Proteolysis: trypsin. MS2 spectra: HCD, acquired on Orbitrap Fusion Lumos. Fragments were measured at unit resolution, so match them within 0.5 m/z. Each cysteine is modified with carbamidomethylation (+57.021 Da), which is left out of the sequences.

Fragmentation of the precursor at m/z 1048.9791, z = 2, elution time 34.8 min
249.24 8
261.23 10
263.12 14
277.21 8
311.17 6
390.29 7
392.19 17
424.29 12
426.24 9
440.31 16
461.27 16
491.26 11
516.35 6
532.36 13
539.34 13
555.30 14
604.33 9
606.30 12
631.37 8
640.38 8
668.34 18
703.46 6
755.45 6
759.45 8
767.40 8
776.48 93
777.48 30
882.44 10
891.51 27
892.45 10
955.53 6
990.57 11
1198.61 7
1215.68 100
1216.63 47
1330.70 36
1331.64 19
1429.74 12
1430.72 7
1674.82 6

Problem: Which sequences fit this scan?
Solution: LYM(+15.99)DEVDPQVDPFAAENK
Confidence: very strong, 99%
Alternatives: none found

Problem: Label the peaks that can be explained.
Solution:
249.24  a2
261.23  y2
277.21  b2
390.29  y3
424.29  b3
461.27  y4
532.36  y5
539.34  b4
640.38  a5
668.34  b5
759.45  y7-NH3
767.40  b6
776.48  y7
777.48  y7 isotope
882.44  b7
891.51  y8
892.45  y8 isotope
990.57  y9
1198.61  y11-NH3
1215.68  y11
1216.63  y11 isotope
1330.70  y12
1331.64  y12 isotope
1429.74  y13
1430.72  y13 isotope

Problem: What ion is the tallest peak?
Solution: The ion y11 gives the peak at m/z 1215.68; it corresponds to the last 11 residues (PQVDPFAAENK), charge 1+.

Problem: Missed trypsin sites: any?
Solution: Missed cleavages: none.

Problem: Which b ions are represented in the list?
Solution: b2, b3, b4, b5, b6 and b7.

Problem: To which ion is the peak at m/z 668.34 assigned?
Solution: mz=668.34; ion=b5; description=the first 5 residues (LYMDE), charge 1+